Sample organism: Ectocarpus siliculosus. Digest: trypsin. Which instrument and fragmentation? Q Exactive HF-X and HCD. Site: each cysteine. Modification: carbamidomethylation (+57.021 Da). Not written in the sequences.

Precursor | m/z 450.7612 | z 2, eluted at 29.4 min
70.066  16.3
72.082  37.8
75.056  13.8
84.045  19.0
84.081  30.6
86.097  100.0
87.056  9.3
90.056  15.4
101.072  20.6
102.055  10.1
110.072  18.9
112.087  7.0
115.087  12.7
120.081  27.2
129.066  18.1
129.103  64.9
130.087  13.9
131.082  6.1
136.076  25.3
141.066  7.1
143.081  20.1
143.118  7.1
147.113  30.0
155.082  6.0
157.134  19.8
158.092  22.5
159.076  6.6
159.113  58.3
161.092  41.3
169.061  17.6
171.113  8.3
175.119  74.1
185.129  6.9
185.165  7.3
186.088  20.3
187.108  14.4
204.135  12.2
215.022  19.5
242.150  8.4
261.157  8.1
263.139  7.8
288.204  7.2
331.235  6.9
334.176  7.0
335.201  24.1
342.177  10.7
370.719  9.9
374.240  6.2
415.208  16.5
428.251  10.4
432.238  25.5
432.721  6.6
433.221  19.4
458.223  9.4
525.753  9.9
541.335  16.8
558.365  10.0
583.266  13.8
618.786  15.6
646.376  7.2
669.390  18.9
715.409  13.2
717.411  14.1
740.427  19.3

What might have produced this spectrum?
KVAELQAAA (0.98)

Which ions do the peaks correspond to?
- imm. V, 72.082
- imm. E-H2O, 84.045
- imm. K-NH3, 84.081
- imm. L/I, 86.097
- y1+, 90.056
- imm. Q, 101.072
- imm. E, 102.055
- y2-H2O+, 143.081
- y2+, 161.092
- b6++, 335.201
- y4-H2O+, 342.177
- b7++, 370.719
- b4+, 428.251
- b5+, 541.335
- b6+, 669.390
- b7+, 740.427

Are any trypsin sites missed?
1 (after K1).

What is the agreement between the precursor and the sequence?
The calculated m/z is 450.7611, so the error is +0.2 ppm.

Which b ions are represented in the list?
b4, b5, b6 and b7.

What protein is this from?
Large ribosomal subunit protein eL14 domain-containing protein (Esi_0118_0023, D7FI71), residues 126 to 134.